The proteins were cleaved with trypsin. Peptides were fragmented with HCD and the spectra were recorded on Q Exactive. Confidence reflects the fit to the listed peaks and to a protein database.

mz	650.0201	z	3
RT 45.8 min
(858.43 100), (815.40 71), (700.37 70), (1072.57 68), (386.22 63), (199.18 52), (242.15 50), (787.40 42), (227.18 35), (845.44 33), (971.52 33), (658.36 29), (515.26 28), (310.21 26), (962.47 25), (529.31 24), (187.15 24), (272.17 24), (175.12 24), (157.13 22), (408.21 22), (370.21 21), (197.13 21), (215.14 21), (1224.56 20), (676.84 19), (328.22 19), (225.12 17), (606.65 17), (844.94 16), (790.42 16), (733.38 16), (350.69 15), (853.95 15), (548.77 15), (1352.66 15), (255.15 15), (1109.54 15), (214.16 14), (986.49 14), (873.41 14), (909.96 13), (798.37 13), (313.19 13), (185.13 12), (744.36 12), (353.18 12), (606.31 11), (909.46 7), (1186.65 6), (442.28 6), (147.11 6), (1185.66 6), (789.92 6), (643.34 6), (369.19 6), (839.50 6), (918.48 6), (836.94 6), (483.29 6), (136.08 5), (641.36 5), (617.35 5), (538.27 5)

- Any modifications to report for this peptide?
  Yes, deamidation on N10.

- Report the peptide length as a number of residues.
  Its length is 16 residues.

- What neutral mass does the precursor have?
  The expression (m/z − 1.00728) × 3 evaluates to 1947.038 Da.

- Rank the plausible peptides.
  - IQQLLKDFFN[+0.9840]GKEPNR: 0.99

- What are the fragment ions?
  m/z 175.12: y1
m/z 199.18: int LL-CO
m/z 214.16: a2
m/z 225.12: b2-NH3
m/z 227.18: int LL
m/z 242.15: b2
m/z 350.69: y6²⁺
m/z 353.18: b3-NH3
m/z 369.19: y3-NH3
m/z 370.21: b3
m/z 386.22: y3
m/z 408.21: y7²⁺
m/z 483.29: b4
m/z 515.26: y4
m/z 538.27: int KDFF
m/z 643.34: y5
m/z 676.84: y11²⁺
m/z 700.37: y6
m/z 733.38: y12²⁺
m/z 789.92: y13²⁺
m/z 798.37: y7-NH3
m/z 815.40: y7
m/z 839.50: b7
m/z 844.94: y14-H2O²⁺
m/z 845.44: y14-NH3²⁺
m/z 853.95: y14²⁺
m/z 909.46: y15-NH3²⁺
m/z 909.96: y15-NH3²⁺ 13C
m/z 962.47: y8
m/z 1109.54: y9
m/z 1224.56: y10
m/z 1352.66: y11

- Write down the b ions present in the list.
  b2, b3, b4 and b7.

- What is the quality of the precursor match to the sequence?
  Expected m/z 650.0144; deviation +8.7 ppm.

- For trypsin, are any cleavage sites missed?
  2: after K6 and K12.

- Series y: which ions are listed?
  y1, y3, y4, y5, y6, y7, y8, y9, y10, y11, y12, y13 and y14.